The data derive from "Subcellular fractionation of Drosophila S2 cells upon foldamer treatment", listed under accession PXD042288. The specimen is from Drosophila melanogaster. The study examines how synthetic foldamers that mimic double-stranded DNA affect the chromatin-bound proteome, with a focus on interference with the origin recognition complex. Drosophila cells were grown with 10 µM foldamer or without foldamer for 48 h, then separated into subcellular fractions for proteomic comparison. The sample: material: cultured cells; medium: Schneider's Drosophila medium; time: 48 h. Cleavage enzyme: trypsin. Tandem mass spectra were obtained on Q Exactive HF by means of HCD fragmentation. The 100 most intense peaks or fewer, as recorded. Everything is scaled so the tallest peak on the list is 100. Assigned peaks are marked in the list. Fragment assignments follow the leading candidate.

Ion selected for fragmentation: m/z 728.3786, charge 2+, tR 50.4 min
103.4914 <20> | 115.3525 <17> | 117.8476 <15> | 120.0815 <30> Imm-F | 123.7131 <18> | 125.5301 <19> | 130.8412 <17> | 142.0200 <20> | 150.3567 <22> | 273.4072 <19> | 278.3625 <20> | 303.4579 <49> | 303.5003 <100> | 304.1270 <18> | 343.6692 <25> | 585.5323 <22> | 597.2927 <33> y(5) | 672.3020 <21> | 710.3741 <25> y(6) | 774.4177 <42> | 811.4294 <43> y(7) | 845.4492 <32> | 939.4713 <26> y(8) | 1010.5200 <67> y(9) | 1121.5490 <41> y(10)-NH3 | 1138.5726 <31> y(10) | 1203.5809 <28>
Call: FGIQAQTISTDFK - 0.99
PTMs: none
Molecular formula: C66H102N16O21
Error: +1.4 ppm
Explained intensity: 36%
Bonds covered: 6 of 12
Protein: Proteasome subunit beta type-3 (Prosbeta3, Q9XYN7)
Measured neutral mass: 1454.743 Da
Stretches of unproven order: F1-I3, S9-K13